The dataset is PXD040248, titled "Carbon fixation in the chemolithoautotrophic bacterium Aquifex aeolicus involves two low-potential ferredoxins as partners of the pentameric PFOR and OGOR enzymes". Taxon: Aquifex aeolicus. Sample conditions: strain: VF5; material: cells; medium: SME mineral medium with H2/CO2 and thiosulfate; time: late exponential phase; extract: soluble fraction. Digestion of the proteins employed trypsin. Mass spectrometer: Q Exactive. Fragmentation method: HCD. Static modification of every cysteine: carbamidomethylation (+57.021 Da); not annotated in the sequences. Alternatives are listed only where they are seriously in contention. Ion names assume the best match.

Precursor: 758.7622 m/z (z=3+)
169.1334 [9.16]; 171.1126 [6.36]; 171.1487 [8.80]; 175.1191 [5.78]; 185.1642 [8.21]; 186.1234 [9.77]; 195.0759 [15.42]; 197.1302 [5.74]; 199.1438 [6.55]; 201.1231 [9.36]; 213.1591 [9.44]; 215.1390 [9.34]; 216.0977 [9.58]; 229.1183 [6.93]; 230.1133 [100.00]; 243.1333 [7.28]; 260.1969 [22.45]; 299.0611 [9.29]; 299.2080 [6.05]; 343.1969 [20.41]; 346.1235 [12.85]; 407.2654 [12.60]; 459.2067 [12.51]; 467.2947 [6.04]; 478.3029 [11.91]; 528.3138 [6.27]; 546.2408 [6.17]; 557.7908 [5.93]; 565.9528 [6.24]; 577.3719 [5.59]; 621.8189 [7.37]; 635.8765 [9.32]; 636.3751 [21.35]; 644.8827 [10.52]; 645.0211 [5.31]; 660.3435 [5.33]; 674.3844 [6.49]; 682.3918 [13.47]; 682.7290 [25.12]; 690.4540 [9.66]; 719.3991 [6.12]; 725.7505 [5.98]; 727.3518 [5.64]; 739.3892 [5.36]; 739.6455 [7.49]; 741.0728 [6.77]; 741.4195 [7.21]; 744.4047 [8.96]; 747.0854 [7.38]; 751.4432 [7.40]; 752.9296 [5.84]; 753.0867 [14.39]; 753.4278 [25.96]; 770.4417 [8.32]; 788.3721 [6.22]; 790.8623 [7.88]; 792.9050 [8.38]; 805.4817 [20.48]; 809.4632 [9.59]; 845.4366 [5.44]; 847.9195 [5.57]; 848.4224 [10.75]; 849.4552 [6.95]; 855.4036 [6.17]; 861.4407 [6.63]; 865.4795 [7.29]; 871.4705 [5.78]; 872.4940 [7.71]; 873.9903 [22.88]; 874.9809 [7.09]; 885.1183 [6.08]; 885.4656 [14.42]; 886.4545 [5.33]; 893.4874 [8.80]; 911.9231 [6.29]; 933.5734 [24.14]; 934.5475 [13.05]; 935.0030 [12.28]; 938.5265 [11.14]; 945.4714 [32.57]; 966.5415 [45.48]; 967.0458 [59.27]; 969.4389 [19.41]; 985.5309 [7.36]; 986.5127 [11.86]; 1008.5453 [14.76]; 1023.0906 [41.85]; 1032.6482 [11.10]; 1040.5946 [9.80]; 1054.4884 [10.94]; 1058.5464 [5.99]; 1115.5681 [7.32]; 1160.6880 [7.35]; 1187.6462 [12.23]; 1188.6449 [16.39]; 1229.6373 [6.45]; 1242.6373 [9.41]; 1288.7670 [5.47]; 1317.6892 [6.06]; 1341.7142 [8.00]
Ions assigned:
mz,ion
171.1126,LG internal
185.1642,IV-CO internal
186.1234,GK internal
197.1302,LT-H2O internal
201.1231,DI-CO internal
213.1591,IV internal
215.1390,LT internal
229.1183,DI internal
230.1133,b(2)
243.1333,EL internal
260.1969,y(2)
299.2080,LGK internal
343.1969,b(3)
407.2654,y(3)
459.2067,ELTD internal
467.2947,y(8) 2+
478.3029,y(4)
528.3138,b(5)
557.7908,b(10) 2+
577.3719,y(5)
621.8189,b(11) 2+
635.8765,y(11)-H2O 2+
636.3751,y(11)-NH3 2+
644.8827,y(11) 2+
682.3918,y(18) 3+
682.7290,y(18) 3+ 13C
690.4540,y(6)
744.4047,y(13)-NH3 2+
752.9296,y(13) 2+
753.0867,parent-NH3 3+
753.4278,parent-NH3 3+ 13C
770.4417,b(7)
792.9050,b(14) 2+
805.4817,y(7)
809.4632,y(14) 2+
849.4552,b(15) 2+
865.4795,y(15)-NH3 2+
873.9903,y(15) 2+
933.5734,y(8)
966.5415,y(17) 2+
967.0458,y(17) 2+ 13C
986.5127,b(9)
1023.0906,y(18) 2+
1032.6482,y(9)
1160.6880,y(10)
1242.6373,b(11)
1288.7670,y(11)
1341.7142,b(12)
Peptide matches:
1. TQLGKELTDQQVKDIVAFLK: 0.99
Modified residues: none | Theoretical neutral mass: 2273.2631 Da | Intensity explained: 62% | Cleavages seen: 15 of 19 | Taxon: Aquifex aeolicus | Neutral mass: 2273.265 Da